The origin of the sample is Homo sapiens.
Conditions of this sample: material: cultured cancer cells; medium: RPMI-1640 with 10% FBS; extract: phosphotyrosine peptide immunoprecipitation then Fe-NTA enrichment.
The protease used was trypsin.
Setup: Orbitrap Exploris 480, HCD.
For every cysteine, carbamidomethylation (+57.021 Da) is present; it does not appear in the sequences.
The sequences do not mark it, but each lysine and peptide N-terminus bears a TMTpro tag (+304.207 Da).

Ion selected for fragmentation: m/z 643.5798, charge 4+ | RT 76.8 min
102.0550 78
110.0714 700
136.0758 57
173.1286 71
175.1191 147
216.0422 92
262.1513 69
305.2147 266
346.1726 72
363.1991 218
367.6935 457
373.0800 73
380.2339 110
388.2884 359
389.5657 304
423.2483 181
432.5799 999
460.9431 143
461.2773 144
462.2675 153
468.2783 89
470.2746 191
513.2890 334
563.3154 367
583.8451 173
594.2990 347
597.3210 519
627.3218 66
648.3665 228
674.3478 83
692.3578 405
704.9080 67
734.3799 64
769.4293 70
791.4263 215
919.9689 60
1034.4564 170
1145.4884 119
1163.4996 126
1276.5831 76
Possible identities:
#1 YEHKEIEY(+79.97)VETVTSR (firm)
Chemical formula: C99[13C]14H178N23[15N]4O38P; Monoisotopic mass: 2570.2915 Da; Explained intensity: 87%; Cleavages seen: 14 of 14; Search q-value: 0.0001; Taxon: Homo sapiens
Peak annotations: 102.0550: imm E, 110.0714: imm H, 136.0758: imm Y, 175.1191: y1, 216.0422: imm Y(ph), 262.1513: y2, 305.2147: tag ion, 346.1726: y3-17, 363.1991: y3, 367.6935: b3^2, 373.0800: int EY(+79.97), 389.5657: b4^3, 432.5799: b5^3, 462.2675: y4, 468.2783: b1, 470.2746: b6^3, 513.2890: b7^3, 563.3154: y5, 583.8451: b4^2, 594.2990: b8^3, 597.3210: b2, 627.3218: b9^3, 648.3665: b5^2, 674.3478: y6-18, 692.3578: y6, 704.9080: b6^2, 734.3799: b3, 769.4293: b7^2, 791.4263: y7, 1034.4564: y8, 1145.4884: y9-18, 1163.4996: y9, 1276.5831: y10